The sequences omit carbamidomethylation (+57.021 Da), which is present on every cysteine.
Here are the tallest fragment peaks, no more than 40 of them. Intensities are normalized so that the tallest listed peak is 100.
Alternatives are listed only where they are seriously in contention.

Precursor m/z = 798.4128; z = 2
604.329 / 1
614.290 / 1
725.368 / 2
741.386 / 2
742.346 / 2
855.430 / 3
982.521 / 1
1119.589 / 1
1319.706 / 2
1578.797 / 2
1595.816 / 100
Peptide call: FETVHQIHK(hib)QDK
Estimated confidence: long shot
Measured neutral mass: 1594.811 Da
Fragment ions:
604.329 / 1 [y4+]
614.290 / 1 [b5+]
725.368 / 2 [b11++]
741.386 / 2 [y5+]
742.346 / 2 [b6+]
855.430 / 3 [b7+]
982.521 / 1 [y7+]
1119.589 / 1 [y8+]
1319.706 / 2 [y10+]
1578.797 / 2 [n/a]
1595.816 / 100 [precursor+]

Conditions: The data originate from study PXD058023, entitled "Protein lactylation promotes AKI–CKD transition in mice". Derived from Mus musculus. Sample conditions: material: kidney. The peptides result from digestion with trypsin. The peptides were measured on timsTOF Pro. The peak lists were processed by MaxQuant, which moves fragments of known charge to their 1+ m/z.